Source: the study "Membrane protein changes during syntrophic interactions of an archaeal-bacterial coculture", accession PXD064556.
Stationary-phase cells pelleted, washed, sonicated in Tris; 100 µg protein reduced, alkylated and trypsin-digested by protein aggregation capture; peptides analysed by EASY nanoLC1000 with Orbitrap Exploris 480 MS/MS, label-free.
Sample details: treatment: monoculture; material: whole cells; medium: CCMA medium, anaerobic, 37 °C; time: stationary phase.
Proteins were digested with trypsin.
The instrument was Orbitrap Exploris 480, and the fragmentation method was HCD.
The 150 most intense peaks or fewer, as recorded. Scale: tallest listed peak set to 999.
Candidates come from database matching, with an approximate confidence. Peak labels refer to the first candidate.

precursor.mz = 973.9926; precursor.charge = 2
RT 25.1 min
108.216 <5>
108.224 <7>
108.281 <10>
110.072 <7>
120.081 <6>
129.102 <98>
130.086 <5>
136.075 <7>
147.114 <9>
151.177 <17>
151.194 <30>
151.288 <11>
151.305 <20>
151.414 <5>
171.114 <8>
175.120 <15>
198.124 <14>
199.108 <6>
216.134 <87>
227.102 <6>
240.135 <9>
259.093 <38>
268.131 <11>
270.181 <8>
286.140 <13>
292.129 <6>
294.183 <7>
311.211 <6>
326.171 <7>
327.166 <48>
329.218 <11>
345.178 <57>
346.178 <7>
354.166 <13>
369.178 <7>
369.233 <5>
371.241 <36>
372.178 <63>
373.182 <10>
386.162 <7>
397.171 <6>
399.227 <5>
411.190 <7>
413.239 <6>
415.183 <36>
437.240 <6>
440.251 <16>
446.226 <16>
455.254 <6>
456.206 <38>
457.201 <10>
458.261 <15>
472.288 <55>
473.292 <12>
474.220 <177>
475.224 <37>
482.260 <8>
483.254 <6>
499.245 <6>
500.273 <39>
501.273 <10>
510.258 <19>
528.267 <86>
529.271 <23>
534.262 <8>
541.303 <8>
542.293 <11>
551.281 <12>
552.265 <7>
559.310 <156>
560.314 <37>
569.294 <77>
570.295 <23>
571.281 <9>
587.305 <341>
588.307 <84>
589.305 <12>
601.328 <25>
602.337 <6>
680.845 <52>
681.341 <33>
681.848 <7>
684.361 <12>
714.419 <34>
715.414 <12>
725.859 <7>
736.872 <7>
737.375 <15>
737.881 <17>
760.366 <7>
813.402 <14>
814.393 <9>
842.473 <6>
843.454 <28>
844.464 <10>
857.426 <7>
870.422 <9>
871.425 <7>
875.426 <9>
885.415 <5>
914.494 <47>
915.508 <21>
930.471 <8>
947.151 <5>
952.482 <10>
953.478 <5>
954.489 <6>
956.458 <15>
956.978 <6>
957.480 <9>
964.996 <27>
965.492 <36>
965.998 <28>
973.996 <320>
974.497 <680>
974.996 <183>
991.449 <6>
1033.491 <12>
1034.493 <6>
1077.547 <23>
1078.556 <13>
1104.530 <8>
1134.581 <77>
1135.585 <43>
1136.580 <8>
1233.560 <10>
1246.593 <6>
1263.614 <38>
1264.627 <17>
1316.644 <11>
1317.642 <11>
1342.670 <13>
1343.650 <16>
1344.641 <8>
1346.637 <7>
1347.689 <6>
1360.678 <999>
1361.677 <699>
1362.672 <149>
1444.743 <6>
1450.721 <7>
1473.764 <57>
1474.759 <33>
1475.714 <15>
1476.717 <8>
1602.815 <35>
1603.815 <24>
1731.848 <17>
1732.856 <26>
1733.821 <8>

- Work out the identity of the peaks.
  * 175.120 = y1 +R
* 371.241 = y3 +PV
* 472.288 = y4 +T
* 601.328 = y5 +E
* 714.419 = y6 +I
* 843.454 = y7 +E
* 914.494 = y8 +A
* 1077.547 = y9 +Y
* 1134.581 = y10 +G
* 1263.614 = y11 +E
* 1360.678 = y12 +P
* 680.845 = y12^2+
* 1473.764 = y13 +I
* 737.375 = y13^2+
* 1602.815 = y14 +E
* 1731.848 = y15 +E
* 930.471 = y16^2+ +K
* 216.134 = b2 +SK
* 345.178 = b3 +E
* 474.220 = b4 +E
* 587.305 = b5 +I
* 684.361 = b6 +P
* 813.402 = b7 +E
* 870.422 = b8 +G
* 1033.491 = b9 +Y
* 1104.530 = b10 +A
* 1233.560 = b11 +E
* 1346.637 = b12 +I
* 1475.714 = b13 +E
* 455.254 = y4-NH3
* 1246.593 = y11-NH3
* 1342.670 = y12-H2O
* 1343.650 = y12-NH3
* 857.426 = y15-H2O^2+
* 198.124 = b2-H2O
* 199.108 = b2-NH3
* 327.166 = b3-H2O
* 456.206 = b4-H2O
* 457.201 = b4-NH3
* 569.294 = b5-H2O
* 446.226 = a4
* 559.310 = a5
* 964.996 = prec-H2O^2+
* 965.492 = prec-NH3^2+
* 973.996 = prec^2+
* 227.102 = int PE
* 259.093 = int EE
* 292.129 = int GYA
* 354.166 = int EEI-H2O
* 372.178 = int EEI
* 500.273 = int KEEI
* 136.075 = Imm-Y
* 346.178 = b3 iso1
* 373.182 = int EEI iso1
* 473.292 = y4 iso1
* 475.224 = b4 iso1
* 501.273 = int KEEI iso1
* 560.314 = a5 iso1
* 570.295 = b5-H2O iso1
* 588.307 = b5 iso1
* 589.305 = b5 iso2
* 602.337 = y5 iso1
* 681.341 = y12^2+ iso1
* 681.848 = y12^2+ iso2
* 737.881 = y13^2+ iso1
* 844.464 = y7 iso1
* 871.425 = b8 iso1
* 965.998 = prec-NH3^2+ iso1
* 974.497 = prec^2+ iso1
* 974.996 = prec^2+ iso2
* 1034.493 = b9 iso1
* 1078.556 = y9 iso1
* 1135.585 = y10 iso1
* 1136.580 = y10 iso2
* 1264.627 = y11 iso1
* 1361.677 = y12 iso1
* 1362.672 = y12 iso2
* 1474.759 = y13 iso1
* 1476.717 = b13 iso1
* 1603.815 = y14 iso1
* 1732.856 = y15 iso1

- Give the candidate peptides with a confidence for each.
  1) SKEEIPEGYAEIETPVR, high

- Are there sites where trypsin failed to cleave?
  1 skipped, after K2.

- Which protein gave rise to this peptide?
  Conserved hypothetical archaeal protein (MMP1637, Q6LWR9, Methanococcus maripaludis), residues 31 to 47.